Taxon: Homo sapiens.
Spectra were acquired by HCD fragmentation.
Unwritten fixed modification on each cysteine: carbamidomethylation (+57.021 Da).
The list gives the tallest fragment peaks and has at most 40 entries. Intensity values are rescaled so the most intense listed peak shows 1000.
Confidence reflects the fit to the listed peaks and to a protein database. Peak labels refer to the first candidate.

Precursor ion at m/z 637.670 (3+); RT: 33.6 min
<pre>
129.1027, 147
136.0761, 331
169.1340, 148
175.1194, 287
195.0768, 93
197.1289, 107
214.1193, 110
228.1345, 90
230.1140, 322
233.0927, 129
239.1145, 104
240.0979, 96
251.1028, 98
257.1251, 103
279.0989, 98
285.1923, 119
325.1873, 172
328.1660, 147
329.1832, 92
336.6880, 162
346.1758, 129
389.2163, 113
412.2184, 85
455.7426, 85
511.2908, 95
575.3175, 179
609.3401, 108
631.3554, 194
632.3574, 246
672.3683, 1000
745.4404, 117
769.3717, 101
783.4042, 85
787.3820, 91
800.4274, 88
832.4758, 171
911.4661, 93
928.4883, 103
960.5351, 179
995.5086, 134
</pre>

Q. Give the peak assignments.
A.
y1	175.1194
y3	389.2163
y5	575.3175
y6	672.3683
y6^2+	336.6880
y7	800.4274
y8	928.4883
b2	230.1140
b3	329.1832
b7	787.3820
y7-NH3	783.4042
y8-NH3	911.4661
y8-H2O^2+	455.7426
b4-H2O	412.2184
b5-H2O	511.2908
b7-H2O	769.3717
internal PV-CO	169.1340
internal PV	197.1289
internal QV	228.1345
internal QQ	257.1251
internal PVQ	325.1873

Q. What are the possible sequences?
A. TQVTVEEPVQQPSVVDR
ID confidence: 0.90

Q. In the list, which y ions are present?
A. y1, y3, y5, y6, y7 and y8.

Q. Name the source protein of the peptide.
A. Perilipin-3 (PLIN3, O60664), residues 12 to 28.

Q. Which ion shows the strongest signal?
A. m/z 672.3683 = y6; the last 6 residues (PSVVDR), charge 1+.